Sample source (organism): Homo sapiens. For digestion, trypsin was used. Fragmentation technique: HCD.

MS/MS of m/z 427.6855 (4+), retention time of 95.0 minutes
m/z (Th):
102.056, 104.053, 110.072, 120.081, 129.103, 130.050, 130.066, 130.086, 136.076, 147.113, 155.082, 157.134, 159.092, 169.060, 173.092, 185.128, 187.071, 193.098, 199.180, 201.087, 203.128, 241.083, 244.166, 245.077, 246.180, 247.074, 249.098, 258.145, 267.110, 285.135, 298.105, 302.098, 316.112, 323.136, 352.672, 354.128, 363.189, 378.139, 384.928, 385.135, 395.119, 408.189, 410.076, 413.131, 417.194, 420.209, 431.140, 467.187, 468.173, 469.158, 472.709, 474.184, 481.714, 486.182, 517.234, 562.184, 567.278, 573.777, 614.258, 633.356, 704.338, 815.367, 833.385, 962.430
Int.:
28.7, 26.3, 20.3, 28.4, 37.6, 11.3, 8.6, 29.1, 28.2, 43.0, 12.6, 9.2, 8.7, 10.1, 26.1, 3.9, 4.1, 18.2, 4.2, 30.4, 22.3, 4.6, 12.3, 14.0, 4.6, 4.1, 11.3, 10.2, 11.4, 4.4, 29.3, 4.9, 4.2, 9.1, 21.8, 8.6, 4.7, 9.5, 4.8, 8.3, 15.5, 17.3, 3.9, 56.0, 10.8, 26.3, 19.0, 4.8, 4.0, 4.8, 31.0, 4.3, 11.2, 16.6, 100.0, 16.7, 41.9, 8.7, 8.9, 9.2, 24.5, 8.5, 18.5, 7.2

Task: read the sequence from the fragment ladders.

From precursor m/z 427.6855 and charge 4+, the neutral mass comes to 1706.713 Da.

The y-ion series, read from the C-terminus, with a start of 19.018 (water plus a proton):
y1 147.113: +128.095 = K
y3 363.189: +216.076 = tentatively D + T, or E + S, order unknown
y4 420.209: +57.020 = G
y5 567.278: +147.069 = F
y6 704.338: +137.060 = H
y7 833.385: +129.047 = E
y8 962.430: +129.045 = E
From the end of the y ladder to the whole peptide (MH+): 745.29 = a gap, not read here

Take a proton (1.007) as the start and read the b series from the N-terminus:
b? 187.071: +186.064 = tentatively W, or A + D, or E + G, order unknown
b? 316.112: +129.041 = E
b? 431.140: +115.028 = D
b? 562.184: +131.044 = M

From b 562.184, y 962.430 and the neutral mass: 184.11 = tentatively A + L/I, order unknown

The steps fix <186.064>EDM<184.11>EEHFG<216.076>K, where a mass stands for residues that they leave open.

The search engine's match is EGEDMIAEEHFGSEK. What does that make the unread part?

186.064: EG, 186.064 by calculation
184.11: IA, 184.121 by calculation
216.076: SE, 216.075 by calculation
Peptide mass: 1706.709 Da (calculated).

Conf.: 0.99
Peak labels:
- 517.234: y9^2
- 413.131: b4-H2O
- 147.113: y1
- 567.278: y5
- 129.103: y1-H2O
- 472.709: y8-H2O^2
- 201.087: int AE
- 298.105: b3-H2O
- 130.086: y1-NH3
- 102.056: a1
- 120.081: immonium F
- 104.053: immonium M
- 420.209: y4
- 173.092: y3-H2O^2
- 704.338: y6
- 352.672: y6^2
- 110.072: immonium H
- 431.140: b4
- 833.385: y7
- 408.189: y7-H2O^2
- 562.184: b5
- 245.077: int ED
- 267.110: int EH
- 249.098: int EH-H2O
- 481.714: y8^2
- 417.194: y7^2
- 258.145: y2-H2O
- 169.060: b2-H2O
- 157.134: int IA-CO
- 573.777: y10^2
- 130.066: y2-NH3^2
- 815.367: y7-H2O
- 962.430: y8
- 302.098: int GED
- 467.187: int AEEH
- 363.189: y3
- 285.135: int HF
- 316.112: b3
- 247.074: int DM
- 187.071: b2
- 185.128: int IA